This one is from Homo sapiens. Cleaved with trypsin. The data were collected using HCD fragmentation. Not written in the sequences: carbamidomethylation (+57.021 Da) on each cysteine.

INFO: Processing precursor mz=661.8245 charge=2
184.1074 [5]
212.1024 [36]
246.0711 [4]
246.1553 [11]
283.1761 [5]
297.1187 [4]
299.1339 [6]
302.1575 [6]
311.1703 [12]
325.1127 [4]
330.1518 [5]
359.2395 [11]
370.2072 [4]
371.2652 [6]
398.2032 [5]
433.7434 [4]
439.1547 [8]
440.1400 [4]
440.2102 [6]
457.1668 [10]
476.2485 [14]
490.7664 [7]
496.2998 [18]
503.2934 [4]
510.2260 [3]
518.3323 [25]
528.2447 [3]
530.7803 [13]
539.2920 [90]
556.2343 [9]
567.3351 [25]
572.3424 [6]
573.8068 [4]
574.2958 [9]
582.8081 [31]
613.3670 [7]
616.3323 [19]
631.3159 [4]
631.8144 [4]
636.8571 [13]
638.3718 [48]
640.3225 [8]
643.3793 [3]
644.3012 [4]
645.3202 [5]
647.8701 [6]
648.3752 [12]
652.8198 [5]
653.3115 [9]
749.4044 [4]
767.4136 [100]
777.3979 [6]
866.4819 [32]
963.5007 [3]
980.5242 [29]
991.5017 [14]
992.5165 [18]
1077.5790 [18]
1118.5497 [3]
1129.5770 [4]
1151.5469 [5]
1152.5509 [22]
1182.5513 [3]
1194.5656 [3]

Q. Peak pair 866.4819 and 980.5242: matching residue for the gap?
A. The match is asparagine (N): gap 114.0423, residue mass 114.0429.

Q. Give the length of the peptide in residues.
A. 12 residues.

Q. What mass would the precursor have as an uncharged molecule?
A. (m/z − 1.00728) × 2 = 1321.634 Da.

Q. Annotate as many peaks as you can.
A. internal PN-CO at 184.1074 | internal PN at 212.1024 | b2 at 246.0711 | y2 at 246.1553 | internal SPN at 299.1339 | internal PNV at 311.1703 | b3-H2O at 325.1127 | y3 at 359.2395 | internal SPNV at 398.2032 | y8^2 at 433.7434 | b4-H2O at 439.1547 | b4-NH3 at 440.1400 | internal PNVE at 440.2102 | b4 at 457.1668 | y9^2 at 490.7664 | y4 at 496.2998 | y10-NH3^2 at 530.7803 | y10^2 at 539.2920 | b5 at 556.2343 | y5 at 567.3351 | y11-H2O^2 at 573.8068 | y11-NH3^2 at 574.2958 | y11^2 at 582.8081 | y6 at 638.3718 | precursor-H2O^2 at 652.8198 | precursor-NH3^2 at 653.3115 | y7-H2O at 749.4044 | y7 at 767.4136 | y8 at 866.4819 | y9-NH3 at 963.5007 | y9 at 980.5242 | y10 at 1077.5790

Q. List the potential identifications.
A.
* [Carbamyl]-DSPNVEAAHLAR, probability 0.99